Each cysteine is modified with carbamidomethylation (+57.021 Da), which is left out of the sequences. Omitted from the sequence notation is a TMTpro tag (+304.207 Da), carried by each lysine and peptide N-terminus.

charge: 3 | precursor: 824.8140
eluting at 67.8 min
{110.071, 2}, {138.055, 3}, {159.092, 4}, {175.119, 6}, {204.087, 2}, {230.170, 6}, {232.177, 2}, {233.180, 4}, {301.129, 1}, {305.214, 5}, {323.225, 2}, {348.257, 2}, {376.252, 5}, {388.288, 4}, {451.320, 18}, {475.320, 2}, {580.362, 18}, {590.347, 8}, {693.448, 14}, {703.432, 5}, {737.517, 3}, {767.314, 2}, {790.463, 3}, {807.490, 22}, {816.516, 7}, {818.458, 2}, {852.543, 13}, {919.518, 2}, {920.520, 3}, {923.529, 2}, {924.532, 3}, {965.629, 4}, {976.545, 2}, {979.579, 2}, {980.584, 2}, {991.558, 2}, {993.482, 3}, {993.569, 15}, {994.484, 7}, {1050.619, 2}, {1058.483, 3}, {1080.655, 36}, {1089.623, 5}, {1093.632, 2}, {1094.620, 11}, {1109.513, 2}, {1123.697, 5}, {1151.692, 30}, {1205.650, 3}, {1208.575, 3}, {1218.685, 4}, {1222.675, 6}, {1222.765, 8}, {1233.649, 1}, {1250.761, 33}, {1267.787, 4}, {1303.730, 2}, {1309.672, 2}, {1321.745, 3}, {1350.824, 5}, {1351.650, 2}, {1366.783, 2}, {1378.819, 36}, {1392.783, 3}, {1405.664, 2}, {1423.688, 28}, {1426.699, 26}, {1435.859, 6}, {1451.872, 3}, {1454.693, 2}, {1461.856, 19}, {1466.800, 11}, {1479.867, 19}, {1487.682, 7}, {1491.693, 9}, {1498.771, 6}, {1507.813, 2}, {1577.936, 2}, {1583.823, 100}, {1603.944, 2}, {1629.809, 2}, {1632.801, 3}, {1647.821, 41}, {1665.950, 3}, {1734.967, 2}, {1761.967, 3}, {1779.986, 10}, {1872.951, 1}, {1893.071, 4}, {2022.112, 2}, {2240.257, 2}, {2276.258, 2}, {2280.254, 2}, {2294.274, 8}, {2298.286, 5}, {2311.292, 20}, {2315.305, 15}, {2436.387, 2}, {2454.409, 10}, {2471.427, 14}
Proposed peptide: KDIDAVQTWNLEK - very high
Modifications: only the fixed ones
Formula: C93[13C]21H185N21[15N]6O32
Matched intensity: 45%
Bonds covered: 12 of 12
Protein: Microtubule-actin cross-linking factor 1 (Macf1, D3ZHV2)
Neutral mass: 2471.420 Da
Fragment assignments: Imm-W (159.092); internal-WN (301.129); whole tag (305.214); y1 (451.320); y2 (580.362); y3 (693.448); b1 (737.517); y4-NH3 (790.463); y4 (807.490); b2 (852.543); b3 (965.629); y5-NH3 (976.545); y5 (993.569); b4 (1080.655); y6 (1094.620); a5 (1123.697); b5 (1151.692); y7-NH3 (1205.650); y7 (1222.675); a6 (1222.765); b6 (1250.761); y8-H2O (1303.730); y8 (1321.745); a7 (1350.824); b7 (1378.819); y9 (1392.783); a8 (1451.872); b8-H2O (1461.856); b8 (1479.867); y10 (1507.813); b9 (1665.950); b10-H2O (1761.967); b10 (1779.986); b11 (1893.071); b12 (2022.112)

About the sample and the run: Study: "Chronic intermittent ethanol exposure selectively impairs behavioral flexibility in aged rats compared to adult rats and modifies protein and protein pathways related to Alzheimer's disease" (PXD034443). Species of origin: Rattus norvegicus. Sample conditions: material: hippocampus; time: aged (70 weeks old at start); tmt mix: ethanol gavage and water gavage rats; fraction: 7. Protein digestion was performed with trypsin. MS instrument: Q Exactive HF.